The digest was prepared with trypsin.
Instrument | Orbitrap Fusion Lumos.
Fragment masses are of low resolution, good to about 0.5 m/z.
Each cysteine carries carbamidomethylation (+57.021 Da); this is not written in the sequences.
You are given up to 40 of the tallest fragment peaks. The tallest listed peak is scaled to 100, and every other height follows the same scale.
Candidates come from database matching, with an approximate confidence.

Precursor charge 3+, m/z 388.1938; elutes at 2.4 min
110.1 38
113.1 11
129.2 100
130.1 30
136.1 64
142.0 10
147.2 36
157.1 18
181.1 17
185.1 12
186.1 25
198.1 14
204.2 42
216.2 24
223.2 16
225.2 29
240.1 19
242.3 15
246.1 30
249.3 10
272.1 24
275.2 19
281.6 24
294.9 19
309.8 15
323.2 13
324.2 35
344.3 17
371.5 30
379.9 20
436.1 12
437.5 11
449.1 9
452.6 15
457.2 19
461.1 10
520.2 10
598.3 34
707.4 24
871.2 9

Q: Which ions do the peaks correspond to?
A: y1 +K = 147.2 | y2 +G = 204.2 | y3 +A = 275.2 | y5 +GE = 461.1 | y6 +H = 598.3 | y1-18 = 129.2 | b6-18^2 = 371.5 | H immonium = 110.1 | Y immonium = 136.1

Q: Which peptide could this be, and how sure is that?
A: KYCLHGEAGK, 0.99

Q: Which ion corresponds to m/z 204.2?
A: That peak, m/z 204.2, is y2: the last 2 residues (GK), charge 1+.

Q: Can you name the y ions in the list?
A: y1, y2, y3, y5 and y6.

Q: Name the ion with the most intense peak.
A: What appears at m/z 129.2 is y1-18, namely the last residue (K), charge 1+ after loss of water.